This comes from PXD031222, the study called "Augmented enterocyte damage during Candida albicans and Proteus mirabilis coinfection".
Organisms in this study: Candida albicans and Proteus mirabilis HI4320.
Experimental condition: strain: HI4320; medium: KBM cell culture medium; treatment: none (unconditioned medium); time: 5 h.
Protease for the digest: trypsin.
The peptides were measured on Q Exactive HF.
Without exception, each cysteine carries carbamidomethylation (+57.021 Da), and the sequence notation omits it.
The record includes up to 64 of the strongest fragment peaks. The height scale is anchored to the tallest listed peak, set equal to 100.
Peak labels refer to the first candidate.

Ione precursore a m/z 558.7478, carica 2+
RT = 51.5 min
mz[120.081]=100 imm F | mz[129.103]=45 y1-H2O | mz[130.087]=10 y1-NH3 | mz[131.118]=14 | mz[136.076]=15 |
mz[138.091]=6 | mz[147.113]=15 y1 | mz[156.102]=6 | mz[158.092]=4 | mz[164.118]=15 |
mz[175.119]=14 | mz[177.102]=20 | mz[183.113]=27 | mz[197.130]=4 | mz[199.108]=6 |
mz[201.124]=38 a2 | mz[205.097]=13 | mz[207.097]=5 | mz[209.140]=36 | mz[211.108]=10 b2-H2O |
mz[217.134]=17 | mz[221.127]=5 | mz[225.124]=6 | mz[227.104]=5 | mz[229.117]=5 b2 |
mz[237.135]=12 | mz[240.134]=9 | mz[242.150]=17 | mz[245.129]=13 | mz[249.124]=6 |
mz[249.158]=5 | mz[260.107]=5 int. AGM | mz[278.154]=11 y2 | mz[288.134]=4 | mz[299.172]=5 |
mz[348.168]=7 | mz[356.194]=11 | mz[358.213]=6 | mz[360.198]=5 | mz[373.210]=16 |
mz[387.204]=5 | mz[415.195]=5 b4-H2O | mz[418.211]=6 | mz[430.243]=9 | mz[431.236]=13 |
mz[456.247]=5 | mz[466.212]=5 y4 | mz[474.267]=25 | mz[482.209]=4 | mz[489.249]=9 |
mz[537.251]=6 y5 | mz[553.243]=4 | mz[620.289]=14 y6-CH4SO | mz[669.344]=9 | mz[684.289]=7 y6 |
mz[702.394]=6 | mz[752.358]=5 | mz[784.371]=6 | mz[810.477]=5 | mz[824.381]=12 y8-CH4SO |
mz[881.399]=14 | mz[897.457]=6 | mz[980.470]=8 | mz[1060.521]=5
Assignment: EVGFM(ox)AGMMK (65%); or EVGFMAGM(ox)MK (30%)
Protein match: Glutamate dehydrogenase (gdhA, B4F018); Location: 175-184; Neutral mass: 1115.481 Da
Likely co-fragmented peptide: EKPFLYLDTHAGAGR [z=3] - 175.119 y1; 360.198 y4; 431.236 y5; 669.344 y7; 784.371 y8; 897.457 y9; 1060.521 y10